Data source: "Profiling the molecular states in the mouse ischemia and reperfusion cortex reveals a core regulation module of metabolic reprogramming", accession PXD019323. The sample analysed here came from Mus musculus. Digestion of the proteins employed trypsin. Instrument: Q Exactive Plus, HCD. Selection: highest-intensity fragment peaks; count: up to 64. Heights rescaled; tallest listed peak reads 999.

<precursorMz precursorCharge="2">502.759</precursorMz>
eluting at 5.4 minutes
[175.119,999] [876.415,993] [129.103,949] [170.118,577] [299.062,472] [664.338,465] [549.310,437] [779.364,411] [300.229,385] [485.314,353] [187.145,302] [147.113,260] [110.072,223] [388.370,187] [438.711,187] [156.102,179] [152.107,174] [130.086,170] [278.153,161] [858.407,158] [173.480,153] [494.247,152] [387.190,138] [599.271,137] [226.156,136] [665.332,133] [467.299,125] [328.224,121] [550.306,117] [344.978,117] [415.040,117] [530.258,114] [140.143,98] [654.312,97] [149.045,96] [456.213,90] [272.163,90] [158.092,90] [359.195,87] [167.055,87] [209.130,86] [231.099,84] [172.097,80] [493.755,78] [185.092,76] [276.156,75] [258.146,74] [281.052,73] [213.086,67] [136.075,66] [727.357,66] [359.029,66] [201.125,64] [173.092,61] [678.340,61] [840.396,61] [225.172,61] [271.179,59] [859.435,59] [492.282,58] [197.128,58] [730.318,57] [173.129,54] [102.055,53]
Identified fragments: y1 147.11; y2 278.15; y3 492.28; y4 549.31; y5 664.34; y6 779.36; y7 876.42; y7 2+ 438.71; b2 226.16; b4 456.21; b6 727.36; b7 858.41; y1-H2O 129.10; y1-NH3 130.09; b2-NH3 209.13; b7-H2O 840.40; prec-H2O 2+ 493.76; prec-NH3 2+ 494.25; internal DGK(+86.04) 387.19; internal PDDGK(+86.04) 599.27
Proposed peptides:
  KPDDGK(+86.04)MK, probability 75%
Precursor neutral mass: 1003.503 Da